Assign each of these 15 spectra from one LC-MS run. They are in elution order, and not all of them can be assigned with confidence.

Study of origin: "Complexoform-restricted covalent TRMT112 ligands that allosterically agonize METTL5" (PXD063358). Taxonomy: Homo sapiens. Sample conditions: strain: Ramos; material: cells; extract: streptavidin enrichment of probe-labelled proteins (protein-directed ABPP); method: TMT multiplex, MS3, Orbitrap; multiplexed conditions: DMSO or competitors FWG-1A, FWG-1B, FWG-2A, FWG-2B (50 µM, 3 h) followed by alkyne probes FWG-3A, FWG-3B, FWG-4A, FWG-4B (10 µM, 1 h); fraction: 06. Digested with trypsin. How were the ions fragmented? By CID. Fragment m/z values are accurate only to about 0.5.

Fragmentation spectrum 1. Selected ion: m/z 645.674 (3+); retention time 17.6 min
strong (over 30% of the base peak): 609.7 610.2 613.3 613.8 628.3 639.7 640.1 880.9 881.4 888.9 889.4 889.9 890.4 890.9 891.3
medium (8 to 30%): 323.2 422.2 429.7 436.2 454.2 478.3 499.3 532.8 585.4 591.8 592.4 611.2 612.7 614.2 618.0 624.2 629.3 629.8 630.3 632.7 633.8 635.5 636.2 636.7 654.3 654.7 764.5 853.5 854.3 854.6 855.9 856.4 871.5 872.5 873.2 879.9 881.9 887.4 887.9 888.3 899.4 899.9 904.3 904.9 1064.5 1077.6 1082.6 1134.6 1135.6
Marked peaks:
532.8 → y11++ or b9-H2O++
628.3 → y6+
629.3 → y6+ isotope
639.7 → p-H2O+++
654.3 → b11++
853.5 → y8+ or b6-H2O+
871.5 → b6+
872.5 → b6+ isotope
880.9 → b16++
1064.5 → y11+
1082.6 → b9+
Proposed sequence: [TMTpro]-GRQPGAPGGPQPPGSDR, probability 90%
Monoisotopic mass: 1934.0043 Da
Cleavages seen: 4 of 16
Protein's organism: Homo sapiens

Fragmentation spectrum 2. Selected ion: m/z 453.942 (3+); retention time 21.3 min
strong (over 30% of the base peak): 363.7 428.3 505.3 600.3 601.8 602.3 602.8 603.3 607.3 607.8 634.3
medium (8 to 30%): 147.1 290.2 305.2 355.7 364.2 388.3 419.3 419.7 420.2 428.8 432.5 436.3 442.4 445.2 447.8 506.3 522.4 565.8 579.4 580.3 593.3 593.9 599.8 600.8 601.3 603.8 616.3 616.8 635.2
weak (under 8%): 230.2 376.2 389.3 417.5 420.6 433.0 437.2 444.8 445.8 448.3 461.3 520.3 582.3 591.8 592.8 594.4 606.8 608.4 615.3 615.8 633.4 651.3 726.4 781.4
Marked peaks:
376.2 → b1+
428.3 → y5++
505.3 → b2+
506.3 → b2+ isotope
522.4 → y2+
Proposed sequence: [TMTpro]-AEYAVAK[TMTpro], probability 70%

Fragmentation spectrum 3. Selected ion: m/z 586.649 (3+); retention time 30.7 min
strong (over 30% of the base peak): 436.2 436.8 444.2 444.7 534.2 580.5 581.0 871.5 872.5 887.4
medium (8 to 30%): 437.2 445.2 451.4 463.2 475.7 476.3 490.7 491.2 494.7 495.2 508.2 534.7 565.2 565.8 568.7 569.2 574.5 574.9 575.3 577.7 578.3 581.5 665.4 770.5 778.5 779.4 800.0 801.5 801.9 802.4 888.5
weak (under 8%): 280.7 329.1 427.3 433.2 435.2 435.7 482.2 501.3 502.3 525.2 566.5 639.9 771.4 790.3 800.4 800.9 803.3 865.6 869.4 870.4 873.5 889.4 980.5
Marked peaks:
444.2 → y8++
463.2 → b2+
494.7 → y9++
501.3 → y4+
581.0 → p-H2O+++
770.5 → b5+
771.4 → b5+ isotope
790.3 → y7+
870.4 → y8-NH3+
871.5 → b6+
872.5 → b6+ isotope
887.4 → y8+
888.5 → y8+ isotope
Proposed sequence: [TMTpro]-GTPPLTPSDSPQTR, probability 90%
Monoisotopic mass: 1756.9280 Da
Cleavages seen: 5 of 13
Protein's organism: Homo sapiens

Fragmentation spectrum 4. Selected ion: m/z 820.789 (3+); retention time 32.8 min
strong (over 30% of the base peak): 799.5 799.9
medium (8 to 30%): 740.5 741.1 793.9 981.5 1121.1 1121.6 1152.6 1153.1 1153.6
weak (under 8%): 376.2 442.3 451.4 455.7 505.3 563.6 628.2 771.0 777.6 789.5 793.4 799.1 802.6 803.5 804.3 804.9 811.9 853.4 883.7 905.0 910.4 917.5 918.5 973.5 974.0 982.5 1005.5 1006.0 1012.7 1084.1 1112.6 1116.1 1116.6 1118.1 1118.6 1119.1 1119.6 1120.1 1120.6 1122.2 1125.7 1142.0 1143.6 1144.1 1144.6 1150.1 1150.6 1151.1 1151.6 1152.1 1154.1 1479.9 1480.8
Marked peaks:
376.2 → b1+
451.4 → y1+
505.3 → b2+
563.6 → y4++
740.5 → y7++
789.5 → b12++
853.4 → b5+
883.7 → y2+
910.4 → b6+
981.5 → b7+
982.5 → b7+ isotope
1005.5 → b13++
1012.7 → y3+
1125.7 → y4+
1479.9 → y7+
1480.8 → y7+ isotope
Proposed sequence: [TMTpro]-AEM[Oxidation]SNGAPQELEK[TMTpro]K[TMTpro], probability 90%
Monoisotopic mass: 2459.3512 Da
Cleavages seen: 9 of 13
Protein's organism: Homo sapiens

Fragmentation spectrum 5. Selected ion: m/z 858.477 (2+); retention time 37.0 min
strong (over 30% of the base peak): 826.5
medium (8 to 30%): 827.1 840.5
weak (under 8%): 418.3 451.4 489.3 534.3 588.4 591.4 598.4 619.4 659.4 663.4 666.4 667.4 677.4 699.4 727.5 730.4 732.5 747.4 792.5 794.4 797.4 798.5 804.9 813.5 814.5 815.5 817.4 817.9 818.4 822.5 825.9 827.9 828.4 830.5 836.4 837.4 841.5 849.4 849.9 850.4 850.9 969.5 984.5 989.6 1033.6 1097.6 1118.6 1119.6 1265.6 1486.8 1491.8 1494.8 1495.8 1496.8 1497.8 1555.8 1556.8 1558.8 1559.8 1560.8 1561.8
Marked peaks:
451.4 → y1+
598.4 → y2+
619.4 → b4+
727.5 → y3+
732.5 → b5+
849.4 → p-H2O++
989.6 → b7+
1097.6 → y6+
1118.6 → b8+
1119.6 → b8+ isotope
Proposed sequence: [TMTpro]-GTGVLQEEM[Oxidation]K[TMTpro], probability 90%
Monoisotopic mass: 1714.9421 Da
Cleavages seen: 5 of 9
Protein's organism: Homo sapiens

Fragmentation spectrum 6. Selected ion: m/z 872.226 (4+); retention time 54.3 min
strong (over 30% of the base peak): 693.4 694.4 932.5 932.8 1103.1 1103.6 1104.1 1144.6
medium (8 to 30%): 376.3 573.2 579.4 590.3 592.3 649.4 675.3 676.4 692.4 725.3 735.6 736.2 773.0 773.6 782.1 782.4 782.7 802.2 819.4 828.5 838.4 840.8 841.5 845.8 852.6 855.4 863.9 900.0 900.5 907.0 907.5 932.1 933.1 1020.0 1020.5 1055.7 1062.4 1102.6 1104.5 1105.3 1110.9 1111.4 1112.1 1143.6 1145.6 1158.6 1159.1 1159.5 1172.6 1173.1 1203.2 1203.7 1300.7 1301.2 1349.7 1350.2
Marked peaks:
376.3 → b1+
592.3 → b3+
675.3 → b4-H2O+
693.4 → b4+
694.4 → b4+ isotope
725.3 → y13++
735.6 → y17+++
838.4 → y15++
932.1 → y23+++
1103.1 → y17++
1103.6 → b16++
1143.6 → y10+
Proposed sequence: [TMTpro]-ASETPPPVAQPK[TMTpro]PEAPHPGLETTLQER, probability 90%
Monoisotopic mass: 3484.8811 Da
Cleavages seen: 8 of 26
Protein's organism: Homo sapiens

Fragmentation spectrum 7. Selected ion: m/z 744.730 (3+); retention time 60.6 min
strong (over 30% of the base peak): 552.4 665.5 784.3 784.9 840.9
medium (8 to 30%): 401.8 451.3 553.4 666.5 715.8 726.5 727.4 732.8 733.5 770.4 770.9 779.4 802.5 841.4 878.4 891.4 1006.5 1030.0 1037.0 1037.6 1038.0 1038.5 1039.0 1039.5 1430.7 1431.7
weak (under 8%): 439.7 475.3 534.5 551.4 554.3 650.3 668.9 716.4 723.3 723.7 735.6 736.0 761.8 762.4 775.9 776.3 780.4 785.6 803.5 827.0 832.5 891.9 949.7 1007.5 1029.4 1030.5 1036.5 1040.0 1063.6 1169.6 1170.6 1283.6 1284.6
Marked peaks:
401.8 → y4++
451.3 → y1+
475.3 → y5++
534.5 → y2-H2O+
552.4 → y2+
553.4 → y2+ isotope
650.3 → b3+
665.5 → y3+
666.5 → y3+ isotope
668.9 → y8-H2O++
715.8 → b9++
727.4 → y9++
779.4 → b4+
780.4 → b4+ isotope
784.3 → b10++
802.5 → y4+
803.5 → y4+ isotope
840.9 → b11++
878.4 → b5+
891.4 → b12++
949.7 → y5+
1006.5 → b6+
1007.5 → b6+ isotope
1063.6 → y6+
1169.6 → b7+
1170.6 → b7+ isotope
1283.6 → b8+
1284.6 → b8+ isotope
1430.7 → b9+
1431.7 → b9+ isotope
Proposed sequence: [TMTpro]-SEEEVQYNFHITK[TMTpro], probability 99%
Monoisotopic mass: 2231.1719 Da
Cleavages seen: 10 of 12
Protein's organism: Homo sapiens

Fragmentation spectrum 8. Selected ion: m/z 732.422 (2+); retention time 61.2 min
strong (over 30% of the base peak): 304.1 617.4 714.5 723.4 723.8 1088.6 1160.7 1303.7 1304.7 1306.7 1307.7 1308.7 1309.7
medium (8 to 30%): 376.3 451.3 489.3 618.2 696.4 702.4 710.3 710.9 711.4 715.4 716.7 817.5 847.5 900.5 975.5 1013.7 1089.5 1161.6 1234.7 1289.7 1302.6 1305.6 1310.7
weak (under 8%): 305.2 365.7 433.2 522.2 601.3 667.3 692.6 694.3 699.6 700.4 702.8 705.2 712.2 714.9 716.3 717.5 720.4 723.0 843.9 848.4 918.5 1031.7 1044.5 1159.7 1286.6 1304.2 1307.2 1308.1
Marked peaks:
304.1 → y2+
376.3 → b1+
433.2 → y3+
489.3 → b2+
617.4 → b3+
618.2 → b3+ isotope
702.4 → a4+
723.8 → p-H2O++
817.5 → b5+
847.5 → y7+
848.4 → y7+ isotope
900.5 → b6-H2O+
918.5 → b6+
975.5 → y8+
1013.7 → b7-H2O+
1031.7 → b7+
1088.6 → y9+
1089.5 → y9+ isotope
1160.7 → b8+
1161.6 → b8+ isotope
1289.7 → b9+
Proposed sequence: [TMTpro]-ALQISTLEER, probability 99%
Monoisotopic mass: 1462.8316 Da
Cleavages seen: 8 of 9
Protein's organism: Homo sapiens

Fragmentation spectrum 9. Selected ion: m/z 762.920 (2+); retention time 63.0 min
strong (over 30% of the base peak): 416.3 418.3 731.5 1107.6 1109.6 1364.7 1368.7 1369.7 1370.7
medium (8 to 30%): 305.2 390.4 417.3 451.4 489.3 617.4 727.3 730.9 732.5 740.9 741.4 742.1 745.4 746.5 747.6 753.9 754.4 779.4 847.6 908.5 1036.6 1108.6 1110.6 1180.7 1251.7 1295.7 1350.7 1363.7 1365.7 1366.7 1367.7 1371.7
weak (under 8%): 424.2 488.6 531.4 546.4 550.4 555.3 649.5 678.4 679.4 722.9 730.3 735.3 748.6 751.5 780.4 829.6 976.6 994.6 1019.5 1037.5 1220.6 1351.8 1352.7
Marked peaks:
390.4 → a1+
416.3 → y4+
417.3 → y4+ isotope
418.3 → b1+
489.3 → b2+
531.4 → y5+
617.4 → b3+
678.4 → y6+
746.5 → b4+
747.6 → b4+ isotope
753.9 → p-H2O++
779.4 → y7+
780.4 → y7+ isotope
829.6 → b5-H2O+
847.6 → b5+
908.5 → y8+
976.6 → b6-H2O+
994.6 → b6+
1019.5 → y9-NH3+
1036.6 → y9+
1037.5 → y9+ isotope
1107.6 → y10+
1108.6 → y10+ isotope
1109.6 → b7+
1110.6 → b7+ isotope
1180.7 → b8+
1251.7 → b9+
1350.7 → b10+
1351.8 → b10+ isotope
Proposed sequence: [TMTpro]-IAQETFDAAVR, probability 99%
Monoisotopic mass: 1523.8268 Da
Cleavages seen: 10 of 10
Protein's organism: Homo sapiens

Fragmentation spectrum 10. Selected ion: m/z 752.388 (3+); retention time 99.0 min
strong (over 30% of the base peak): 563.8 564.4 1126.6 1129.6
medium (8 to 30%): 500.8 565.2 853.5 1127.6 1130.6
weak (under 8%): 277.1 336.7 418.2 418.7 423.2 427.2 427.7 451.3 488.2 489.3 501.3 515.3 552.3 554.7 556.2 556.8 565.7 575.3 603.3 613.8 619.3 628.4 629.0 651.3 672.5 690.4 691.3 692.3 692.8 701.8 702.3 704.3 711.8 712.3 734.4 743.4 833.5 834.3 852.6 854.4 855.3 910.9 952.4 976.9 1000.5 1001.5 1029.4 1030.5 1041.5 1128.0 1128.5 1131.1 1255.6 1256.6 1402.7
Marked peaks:
427.2 → b5++
500.8 → b6++
563.8 → y10++
575.3 → y5+
628.4 → y11++
672.5 → b4-H2O+
690.4 → b4+
691.3 → b4+ isotope
701.8 → y12++
704.3 → y6+
833.5 → y7+
834.3 → y7+ isotope
853.5 → b5+
854.4 → b5+ isotope
1000.5 → b6+
1001.5 → b6+ isotope
1029.4 → y9+
1030.5 → y9+ isotope
1126.6 → y10+
1127.6 → y10+ isotope
1129.6 → b7+
1130.6 → b7+ isotope
1255.6 → y11+
1256.6 → y11+ isotope
1402.7 → y12+
Proposed sequence: [TMTpro]-ALNSYFEPPVEESALER, probability 99%
Monoisotopic mass: 2254.1442 Da
Cleavages seen: 8 of 16
Protein's organism: Homo sapiens

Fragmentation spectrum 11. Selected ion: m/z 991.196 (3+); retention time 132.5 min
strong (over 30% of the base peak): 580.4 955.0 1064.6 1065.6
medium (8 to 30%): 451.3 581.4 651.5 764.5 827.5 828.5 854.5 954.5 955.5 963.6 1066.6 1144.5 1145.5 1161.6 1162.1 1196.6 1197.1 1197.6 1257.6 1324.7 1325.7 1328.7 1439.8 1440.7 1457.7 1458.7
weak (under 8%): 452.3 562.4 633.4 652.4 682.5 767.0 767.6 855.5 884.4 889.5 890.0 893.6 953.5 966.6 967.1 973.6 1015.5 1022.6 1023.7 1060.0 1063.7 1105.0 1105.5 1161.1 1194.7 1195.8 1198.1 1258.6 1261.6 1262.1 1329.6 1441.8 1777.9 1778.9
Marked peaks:
451.3 → y1+
452.3 → y1+ isotope
562.4 → y2-H2O+
580.4 → y2+
581.4 → y2+ isotope
633.4 → y3-H2O+
651.5 → y3+
652.4 → y3+ isotope
682.5 → b3+
764.5 → y4+
767.0 → y11++
854.5 → b5+
855.5 → b5+ isotope
889.5 → b13++
893.6 → y5+
954.5 → y14++
966.6 → b15-H2O++
1022.6 → y6+
1023.7 → y6+ isotope
1064.6 → b7+
1065.6 → b7+ isotope
1161.1 → b18++
1194.7 → y8+
1195.8 → y8+ isotope
1197.1 → b19++
1324.7 → b9+
1325.7 → b9+ isotope
1439.8 → b10+
1440.7 → b10+ isotope
1777.9 → b13+
1778.9 → b13+ isotope
Proposed sequence: [TMTpro]-TYLGDPIPYDPQITAEELAEK[TMTpro], probability 99%
Monoisotopic mass: 2970.5723 Da
Cleavages seen: 12 of 20
Protein's organism: Homo sapiens

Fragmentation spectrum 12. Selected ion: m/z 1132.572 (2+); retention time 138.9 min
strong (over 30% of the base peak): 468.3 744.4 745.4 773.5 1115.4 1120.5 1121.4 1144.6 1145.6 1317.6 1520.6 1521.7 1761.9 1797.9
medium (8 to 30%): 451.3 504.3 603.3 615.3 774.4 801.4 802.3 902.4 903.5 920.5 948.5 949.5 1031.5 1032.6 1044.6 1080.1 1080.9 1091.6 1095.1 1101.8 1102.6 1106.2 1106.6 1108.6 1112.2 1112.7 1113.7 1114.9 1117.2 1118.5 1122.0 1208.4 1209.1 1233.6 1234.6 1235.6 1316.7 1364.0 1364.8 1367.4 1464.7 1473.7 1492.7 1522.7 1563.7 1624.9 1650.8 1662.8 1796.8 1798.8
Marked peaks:
468.3 → b1+
504.3 → y4+
603.3 → y5+
615.3 → b2+
744.4 → b3+
773.5 → y7+
774.4 → y7+ isotope
801.4 → b4+
902.4 → y8+
920.5 → a5+
948.5 → b5+
1031.5 → y9+
1120.5 → b7+
1121.4 → b7+ isotope
1144.6 → y10+
1233.6 → b8+
1234.6 → b8+ isotope
1316.7 → y12+
1473.7 → b10-H2O+
1520.6 → y14+
1796.8 → y16+
Proposed sequence: [TMTpro]-YFEGFGDIEEAVVITDR, probability 99%
Monoisotopic mass: 2263.1333 Da
Cleavages seen: 11 of 16
Protein's organism: Homo sapiens

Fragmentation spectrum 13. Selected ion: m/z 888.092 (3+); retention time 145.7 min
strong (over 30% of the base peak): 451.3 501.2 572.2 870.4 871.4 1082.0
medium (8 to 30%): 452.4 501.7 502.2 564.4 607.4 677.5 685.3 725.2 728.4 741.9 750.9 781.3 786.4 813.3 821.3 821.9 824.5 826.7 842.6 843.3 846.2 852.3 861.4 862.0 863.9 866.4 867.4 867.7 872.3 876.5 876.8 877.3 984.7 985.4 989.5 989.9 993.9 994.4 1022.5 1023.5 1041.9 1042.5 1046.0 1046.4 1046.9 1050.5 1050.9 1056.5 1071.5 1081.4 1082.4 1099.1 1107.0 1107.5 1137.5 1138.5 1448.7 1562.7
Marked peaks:
501.2 → y4+
572.2 → y5+
685.3 → y6+
728.4 → b3+
781.3 → b10++
871.4 → y8+
872.3 → y8+ isotope
989.9 → b14++
1022.5 → b5+
1023.5 → b5+ isotope
1046.0 → b15++
1082.0 → b16++
1137.5 → b6+
1138.5 → b6+ isotope
1448.7 → b9+
Proposed sequence: [TMTpro]-MEYFFDPDVLTEGELAPNDR, probability 90%
Monoisotopic mass: 2661.2593 Da
Cleavages seen: 9 of 19
Protein's organism: Homo sapiens

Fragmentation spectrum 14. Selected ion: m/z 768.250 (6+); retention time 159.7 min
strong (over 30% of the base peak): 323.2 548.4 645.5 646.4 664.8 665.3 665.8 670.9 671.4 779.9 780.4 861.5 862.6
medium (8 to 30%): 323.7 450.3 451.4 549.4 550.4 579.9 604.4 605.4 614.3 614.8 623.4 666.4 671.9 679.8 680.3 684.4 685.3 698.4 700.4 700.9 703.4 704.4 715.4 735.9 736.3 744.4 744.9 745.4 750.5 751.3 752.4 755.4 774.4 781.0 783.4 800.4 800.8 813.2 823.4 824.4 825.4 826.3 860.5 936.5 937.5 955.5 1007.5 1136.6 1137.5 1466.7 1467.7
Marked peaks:
323.2 → y3++
451.4 → y1+
548.4 → y2+
604.4 → b3+
645.5 → y3+
646.4 → y3+ isotope
664.8 → y10++
700.4 → y11++
703.4 → b4+
704.4 → b4+ isotope
774.4 → b5+
861.5 → b6+
862.6 → b6+ isotope
Proposed sequence: [TMTpro]-VSIVASPEASLEAPPEVSLEALPEVSVEAAPEGSLEAPPK[TMTpro], probability 90%
Monoisotopic mass: 4603.4657 Da
Cleavages seen: 9 of 39
Protein's organism: Homo sapiens

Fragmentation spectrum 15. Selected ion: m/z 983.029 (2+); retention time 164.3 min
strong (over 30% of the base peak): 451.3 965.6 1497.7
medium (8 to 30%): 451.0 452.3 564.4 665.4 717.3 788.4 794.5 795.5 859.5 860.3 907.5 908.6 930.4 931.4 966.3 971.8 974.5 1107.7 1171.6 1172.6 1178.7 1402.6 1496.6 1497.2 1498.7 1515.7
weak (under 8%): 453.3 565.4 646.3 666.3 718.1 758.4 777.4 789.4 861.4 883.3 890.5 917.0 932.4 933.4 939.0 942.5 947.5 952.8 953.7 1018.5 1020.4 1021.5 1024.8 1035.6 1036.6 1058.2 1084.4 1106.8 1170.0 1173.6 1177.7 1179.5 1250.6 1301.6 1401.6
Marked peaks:
451.3 → y1+
452.3 → y1+ isotope
564.4 → y2+
565.4 → y2+ isotope
646.3 → b5+
665.4 → y3+
666.3 → y3+ isotope
717.3 → b6+
718.1 → b6+ isotope
777.4 → y4-NH3+
788.4 → b7+
789.4 → b7+ isotope
794.5 → y4+
859.5 → b8+
890.5 → y5-NH3+
907.5 → y5+
908.6 → y5+ isotope
930.4 → b9+
1018.5 → y6-NH3+
1035.6 → y6+
1106.8 → y7+
1171.6 → b11+
1177.7 → y8+
1401.6 → b13+
1497.7 → b14-NH3+
1498.7 → b14-NH3+ isotope
Proposed sequence: [Acetyl]-M[Oxidation]EVVEAAAAQLETLK[TMTpro], probability 99%
Monoisotopic mass: 1964.0461 Da
Cleavages seen: 10 of 14
Protein's organism: Homo sapiens